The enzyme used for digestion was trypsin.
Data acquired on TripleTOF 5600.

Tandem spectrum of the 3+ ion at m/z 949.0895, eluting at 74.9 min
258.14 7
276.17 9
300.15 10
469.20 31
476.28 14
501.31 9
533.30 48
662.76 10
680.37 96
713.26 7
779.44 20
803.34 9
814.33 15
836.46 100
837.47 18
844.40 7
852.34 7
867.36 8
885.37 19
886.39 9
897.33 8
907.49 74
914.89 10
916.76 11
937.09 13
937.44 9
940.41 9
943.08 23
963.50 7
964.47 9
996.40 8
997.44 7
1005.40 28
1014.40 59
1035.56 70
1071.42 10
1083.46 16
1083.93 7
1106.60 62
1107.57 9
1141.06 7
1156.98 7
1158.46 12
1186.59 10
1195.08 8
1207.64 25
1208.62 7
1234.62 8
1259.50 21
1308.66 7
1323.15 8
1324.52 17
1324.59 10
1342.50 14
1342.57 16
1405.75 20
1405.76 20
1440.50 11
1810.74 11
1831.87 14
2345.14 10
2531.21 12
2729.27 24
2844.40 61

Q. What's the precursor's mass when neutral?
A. Using (m/z − 1.00728) × 3, the mass is 2844.247 Da.

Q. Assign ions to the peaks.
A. internal-GSL 258.14, internal-PTT 300.15, b4 469.20, y4 476.28, y5 533.30, y6 680.37, y7 779.44, b7 814.33, y8 836.46, y16^2+ 844.40, b8-18 867.36, b8 885.37, y9 907.49, precursor-18^3+ 943.08, b9-18 996.40, b9 1014.40, y10 1035.56, b10 1071.42, y11 1106.60, b11 1158.46, y12 1207.64, b12 1259.50, y14 1405.75, b13 1440.50, y18 1831.87

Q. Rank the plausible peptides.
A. DPQQDETAEGSTT[+79.9663]PTTAQAGVFGSLTR
Est. probability: 0.95
Close rivals: none close